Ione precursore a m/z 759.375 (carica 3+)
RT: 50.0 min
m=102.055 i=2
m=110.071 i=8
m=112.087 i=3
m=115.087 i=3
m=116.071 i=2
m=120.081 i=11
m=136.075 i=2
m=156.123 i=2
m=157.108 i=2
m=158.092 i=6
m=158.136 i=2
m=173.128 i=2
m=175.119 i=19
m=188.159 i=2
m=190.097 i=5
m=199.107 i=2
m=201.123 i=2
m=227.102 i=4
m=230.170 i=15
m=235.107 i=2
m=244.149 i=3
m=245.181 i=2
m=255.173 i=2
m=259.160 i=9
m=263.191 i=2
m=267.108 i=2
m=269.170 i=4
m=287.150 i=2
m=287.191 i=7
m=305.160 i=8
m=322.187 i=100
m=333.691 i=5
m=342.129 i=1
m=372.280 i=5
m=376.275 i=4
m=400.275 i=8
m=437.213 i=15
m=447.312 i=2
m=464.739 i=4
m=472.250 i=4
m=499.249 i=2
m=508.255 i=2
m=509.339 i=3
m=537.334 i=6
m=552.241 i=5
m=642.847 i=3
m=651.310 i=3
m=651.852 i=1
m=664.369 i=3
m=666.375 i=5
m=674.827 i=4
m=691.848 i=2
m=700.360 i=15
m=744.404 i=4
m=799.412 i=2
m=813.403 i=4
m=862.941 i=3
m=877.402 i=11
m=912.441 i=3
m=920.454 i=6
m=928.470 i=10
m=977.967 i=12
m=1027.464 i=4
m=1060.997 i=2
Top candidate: (tmt)-GLHEFDSLRDPEVN(deam)DFR (99%)
Chemical formula: C97[13C]4H151N26[15N]O33 | Theoretical neutral mass: 2275.1072 Da | Share of listed intensity explained: 84% | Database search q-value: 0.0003 | Measured neutral mass: 2275.103 Da
Identified fragments: y1+ at 175.119, y2+ at 322.187, y3+ at 437.213, y4+ at 552.241, y5+ at 651.310, y7+ at 877.402, y11++ at 674.827, b1+ at 287.191, b2+ at 400.275, b3+ at 537.334, b3++ at 269.170, b4+ at 666.375, b4++ at 333.691, b6+ at 928.470, b6++ at 464.739, b7++ at 508.255, b9++ at 642.847, b10++ at 700.360, b12++ at 813.403, b13++ at 862.941, b14++ at 920.454, b15++ at 977.967, y1-H2O+ at 157.108, y1-NH3+ at 158.092, y2-NH3+ at 305.160, b7-H2O++ at 499.249, b10-NH3++ at 691.848, a2+ at 372.280, a3+ at 509.339, int. SL-CO at 173.128, int. PE-CO at 199.107, int. SL at 201.123, int. PE at 227.102, int. HE at 267.108, int. DPE at 342.129, int. DSLR at 472.250, E immonium at 102.055, H immonium at 110.071, R-NH3 immonium at 112.087, F immonium at 120.081, whole tag at 230.170

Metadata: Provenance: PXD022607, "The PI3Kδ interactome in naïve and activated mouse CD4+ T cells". Sample from Mus musculus. Streptavidin pull-down of p110δ-AviTag or control from lysates; in-gel trypsin digestion; TMT10plex labelling; high-pH reversed-phase fractionation; nLC-MS/MS on Q Exactive Plus with HCD. Sample details: material: CD4+ T cell blasts; extract: streptavidin affinity purification; mixed: p110δ-AviTag vs control pull-down, unstimulated vs TCR-stimulated. The sample was digested using trypsin. Recorded with HCD fragmentation (instrument: Q Exactive Plus).